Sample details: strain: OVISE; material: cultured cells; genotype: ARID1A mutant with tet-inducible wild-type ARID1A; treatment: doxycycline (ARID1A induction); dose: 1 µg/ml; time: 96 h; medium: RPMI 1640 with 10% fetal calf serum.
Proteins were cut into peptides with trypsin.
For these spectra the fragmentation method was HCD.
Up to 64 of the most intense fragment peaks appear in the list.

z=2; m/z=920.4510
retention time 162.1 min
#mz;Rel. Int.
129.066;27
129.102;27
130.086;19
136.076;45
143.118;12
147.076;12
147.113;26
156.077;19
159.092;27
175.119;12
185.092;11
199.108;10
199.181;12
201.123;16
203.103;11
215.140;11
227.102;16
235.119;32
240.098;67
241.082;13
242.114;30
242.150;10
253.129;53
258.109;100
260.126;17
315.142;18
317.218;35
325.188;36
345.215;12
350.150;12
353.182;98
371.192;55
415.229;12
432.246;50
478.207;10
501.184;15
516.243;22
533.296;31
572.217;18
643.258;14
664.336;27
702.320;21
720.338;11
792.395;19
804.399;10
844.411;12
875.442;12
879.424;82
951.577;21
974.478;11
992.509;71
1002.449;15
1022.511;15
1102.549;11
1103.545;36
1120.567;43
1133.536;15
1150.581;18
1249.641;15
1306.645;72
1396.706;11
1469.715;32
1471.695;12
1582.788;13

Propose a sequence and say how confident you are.
EQLYWQLSQMTN[Deamidated]GIK
Estimated probability: 99%

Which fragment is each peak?
147.11 (y1) | 317.22 (y3) | 432.25 (y4) | 533.30 (y5) | 664.34 (y6) | 792.40 (y7) | 879.42 (y8) | 992.51 (y9) | 1120.57 (y10) | 1306.65 (y11) | 1469.72 (y12) | 1582.79 (y13) | 258.11 (b2) | 371.19 (b3) | 720.34 (b5) | 129.10 (y1-H2O) | 130.09 (y1-NH3) | 1102.55 (y10-H2O) | 1103.55 (y10-NH3) | 240.10 (b2-H2O) | 241.08 (b2-NH3) | 353.18 (b3-H2O) | 516.24 (b4-H2O) | 702.32 (b5-H2O) | 201.12 (int. LS) | 242.15 (int. QL) | 315.14 (int. WQ) | 350.15 (int. YW) | 478.21 (int. YWQ) | 136.08 (imm. Y) | 159.09 (imm. W)

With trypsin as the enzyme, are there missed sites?
No missed sites.

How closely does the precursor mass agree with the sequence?
m/z (calc) = 920.4509; error = +0.1 ppm.

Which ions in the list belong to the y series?
y1, y3, y4, y5, y6, y7, y8, y9, y10, y11, y12 and y13.